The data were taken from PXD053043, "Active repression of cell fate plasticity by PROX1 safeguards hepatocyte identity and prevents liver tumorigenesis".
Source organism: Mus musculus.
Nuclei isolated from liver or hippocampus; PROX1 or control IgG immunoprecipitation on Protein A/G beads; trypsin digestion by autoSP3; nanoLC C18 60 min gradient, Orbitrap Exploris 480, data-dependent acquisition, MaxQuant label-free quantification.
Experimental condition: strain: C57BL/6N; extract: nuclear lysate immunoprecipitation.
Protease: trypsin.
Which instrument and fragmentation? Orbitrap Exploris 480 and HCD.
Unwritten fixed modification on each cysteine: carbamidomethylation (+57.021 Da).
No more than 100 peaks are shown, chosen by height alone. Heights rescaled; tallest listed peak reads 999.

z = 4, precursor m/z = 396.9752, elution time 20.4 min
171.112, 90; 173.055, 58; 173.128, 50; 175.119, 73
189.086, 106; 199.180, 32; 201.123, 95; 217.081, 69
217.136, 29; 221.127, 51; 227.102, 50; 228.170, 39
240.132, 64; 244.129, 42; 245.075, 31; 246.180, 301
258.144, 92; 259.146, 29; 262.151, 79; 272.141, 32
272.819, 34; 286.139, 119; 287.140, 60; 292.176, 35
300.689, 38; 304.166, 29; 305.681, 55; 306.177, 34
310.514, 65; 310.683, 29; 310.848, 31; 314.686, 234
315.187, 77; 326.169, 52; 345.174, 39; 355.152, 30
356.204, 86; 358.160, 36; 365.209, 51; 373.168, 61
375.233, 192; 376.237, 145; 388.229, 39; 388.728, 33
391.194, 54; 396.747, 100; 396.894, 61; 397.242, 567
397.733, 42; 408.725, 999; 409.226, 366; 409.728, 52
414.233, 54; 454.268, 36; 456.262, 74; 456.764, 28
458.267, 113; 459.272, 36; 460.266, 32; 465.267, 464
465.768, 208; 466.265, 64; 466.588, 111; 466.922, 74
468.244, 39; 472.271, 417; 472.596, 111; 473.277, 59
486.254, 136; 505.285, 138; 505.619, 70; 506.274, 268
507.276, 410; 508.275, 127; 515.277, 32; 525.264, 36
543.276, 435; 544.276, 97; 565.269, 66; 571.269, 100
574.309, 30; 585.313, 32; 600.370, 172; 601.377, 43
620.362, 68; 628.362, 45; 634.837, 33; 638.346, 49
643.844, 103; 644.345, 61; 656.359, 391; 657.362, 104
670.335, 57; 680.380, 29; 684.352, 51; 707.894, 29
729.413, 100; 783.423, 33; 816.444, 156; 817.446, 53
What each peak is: y2 at 246.180 | y4 at 472.271 | y5 at 600.370 | y5^2+ at 300.689 | y6 at 729.413 | y6^2+ at 365.209 | y7 at 816.444 | y7^2+ at 408.725 | y7^3+ at 272.819 | y8^2+ at 465.267 | y8^3+ at 310.514 | y11^2+ at 643.844 | y12^2+ at 707.894 | y13^3+ at 505.285 | b2 at 171.112 | b4 at 414.233 | b5 at 543.276 | b5^2+ at 272.141 | b6 at 656.359 | y2-H2O at 228.170 | y4-H2O at 454.268 | y5-NH3^2+ at 292.176 | y6-H2O^2+ at 356.204 | y8-H2O^2+ at 456.262 | y11-H2O^2+ at 634.837 | b5-H2O at 525.264 | b6-H2O at 638.346 | a5 at 515.277 | a6 at 628.362 | internal LS-CO at 173.128 | internal SE-CO at 189.086 | internal LS at 201.123 | internal SE at 217.081 | internal PE at 227.102 | internal EK-H2O at 240.132 | internal KD at 244.129 | internal DE at 245.075 | internal EK at 258.144 | internal PEV at 326.169 | internal SEK at 345.174 | internal DEL at 358.160 | internal KDE at 373.168 | internal KDEL at 486.254 | internal EK isotope at 259.146 | y8^3+ isotope at 310.848 | y7^2+ isotope at 409.226 | y7^2+ 2nd isotope at 409.728 | y8-H2O^2+ isotope at 456.764 | y8^2+ isotope at 465.768 | y4 isotope at 473.277 | y13^3+ isotope at 505.619 | b5 isotope at 544.276 | y5 isotope at 601.377 | y11^2+ isotope at 644.345 | b6 isotope at 657.362 | y7 isotope at 817.446
Proposed peptide: AVKDELLSEKPEVK, 99%
PTMs: none
Formula: C70H121N17O24
Share of listed intensity explained: 62%
Bond coverage: 11 of 13
Source protein: Nuclear factor 1 A-type (Nfia, Q02780)
Protein positions: 78-91
Neutral mass: 1583.872 Da
Stretches of unproven order: P11-E12, V13-K14